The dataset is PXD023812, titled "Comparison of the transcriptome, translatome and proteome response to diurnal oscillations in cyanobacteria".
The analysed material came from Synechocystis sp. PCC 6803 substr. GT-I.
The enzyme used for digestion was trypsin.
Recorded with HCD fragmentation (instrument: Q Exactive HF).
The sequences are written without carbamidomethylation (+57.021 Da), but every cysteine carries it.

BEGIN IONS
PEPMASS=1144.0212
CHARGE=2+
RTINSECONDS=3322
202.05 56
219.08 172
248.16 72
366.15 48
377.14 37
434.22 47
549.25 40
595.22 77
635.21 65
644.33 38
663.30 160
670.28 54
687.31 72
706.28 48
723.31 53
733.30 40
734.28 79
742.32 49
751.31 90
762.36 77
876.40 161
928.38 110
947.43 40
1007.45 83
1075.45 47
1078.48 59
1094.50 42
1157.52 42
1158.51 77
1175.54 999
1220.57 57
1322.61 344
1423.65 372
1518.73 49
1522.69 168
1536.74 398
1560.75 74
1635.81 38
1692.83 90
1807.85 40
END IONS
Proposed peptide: AM[+15.9949]FNDGVLTFPAMNVNDADTK
Estimated probability: 0.99
PTMs: oxidation on M2; Precursor mass error: -0.8 ppm; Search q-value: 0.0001; Protein match: Adenosylhomocysteinase (ahcY, P74008); Location: 167-187; Taxon: Synechocystis sp.; Neutral mass: 2286.028 Da; Order not shown by the fragments: A1-M2, A18-D19, T20-K21
Peak annotations: y11+ at 1175.54; y14+ at 1536.74; y13+ at 1423.65; y12+ at 1322.61; b2+ at 219.08; y8+ at 876.40; y6+ at 663.30; b7+ at 751.31; y16+ at 1692.83; y9+ at 1007.45; b7-NH3+ at 734.28; y7+ at 762.36; y11-NH3+ at 1158.51; b5+ at 595.22; b15-CH4SO+ at 1560.75; b7-CH4SO+ at 687.31; y2+ at 248.16; b6-NH3+ at 635.21; y10+ at 1078.48; a7+ at 723.31; y14-H2O+ at 1518.73; b3+ at 366.15; y4+ at 434.22; y11-H2O+ at 1157.52; b10-H2O+ at 1094.50; b7-H2O+ at 733.30; b9-H2O+ at 947.43; y5+ at 549.25; y17+ at 1807.85; y15+ at 1635.81; internal FND at 377.14